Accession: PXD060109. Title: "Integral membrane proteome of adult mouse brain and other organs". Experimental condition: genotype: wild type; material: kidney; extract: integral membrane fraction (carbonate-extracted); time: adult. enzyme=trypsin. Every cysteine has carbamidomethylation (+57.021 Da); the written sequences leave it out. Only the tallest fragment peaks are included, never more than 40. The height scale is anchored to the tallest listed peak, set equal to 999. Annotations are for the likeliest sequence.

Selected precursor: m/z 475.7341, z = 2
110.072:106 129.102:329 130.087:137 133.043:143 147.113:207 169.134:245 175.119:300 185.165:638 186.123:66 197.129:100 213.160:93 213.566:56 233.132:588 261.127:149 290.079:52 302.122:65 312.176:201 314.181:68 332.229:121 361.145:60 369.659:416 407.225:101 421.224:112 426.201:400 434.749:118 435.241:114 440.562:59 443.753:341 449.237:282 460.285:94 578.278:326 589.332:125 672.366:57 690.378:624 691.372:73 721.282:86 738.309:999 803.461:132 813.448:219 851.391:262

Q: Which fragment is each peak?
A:
175.119 → y1 +R
312.176 → y2 +H
449.237 → y3 +H
578.278 → y4 +E
738.309 → y5 +C
369.659 → y5^2+
851.391 → y6 +L
426.201 → y6^2+
213.160 → b2 +VL
721.282 → y5-17
361.145 → y5-17^2+
185.165 → a2
290.079 → int(CE)
110.072 → immonium H
133.043 → immonium C(cam)

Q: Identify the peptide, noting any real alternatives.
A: VLCEHHR - 99%

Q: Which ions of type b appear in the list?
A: b2.

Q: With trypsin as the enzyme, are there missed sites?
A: No missed sites.